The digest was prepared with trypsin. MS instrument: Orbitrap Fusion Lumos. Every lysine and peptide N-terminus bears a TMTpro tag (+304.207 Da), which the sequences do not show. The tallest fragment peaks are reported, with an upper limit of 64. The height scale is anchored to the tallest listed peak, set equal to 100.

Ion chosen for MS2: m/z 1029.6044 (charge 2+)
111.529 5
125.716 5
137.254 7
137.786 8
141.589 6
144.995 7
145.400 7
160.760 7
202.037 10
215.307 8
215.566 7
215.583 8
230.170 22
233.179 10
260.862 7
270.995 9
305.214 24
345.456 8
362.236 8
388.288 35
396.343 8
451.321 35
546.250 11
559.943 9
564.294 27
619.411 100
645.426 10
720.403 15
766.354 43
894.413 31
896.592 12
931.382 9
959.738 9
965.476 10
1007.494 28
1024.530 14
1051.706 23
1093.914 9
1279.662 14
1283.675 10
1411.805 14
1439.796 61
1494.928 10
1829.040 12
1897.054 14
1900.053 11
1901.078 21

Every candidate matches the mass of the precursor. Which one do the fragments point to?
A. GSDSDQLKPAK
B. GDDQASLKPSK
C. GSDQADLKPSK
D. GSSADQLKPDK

The answer is A, GSDSDQLKPAK.

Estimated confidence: very strong, 99%
What each peak is: y1 at 451.321 | y3 at 619.411 | y4 at 1051.706 | y8 at 1494.928 | b1 at 362.236 | b3 at 564.294 | b5 at 766.354 | b6 at 894.413 | b7 at 1007.494 | b8 at 1439.796 | b8++ at 720.403 | a8 at 1411.805 | intact tag at 305.214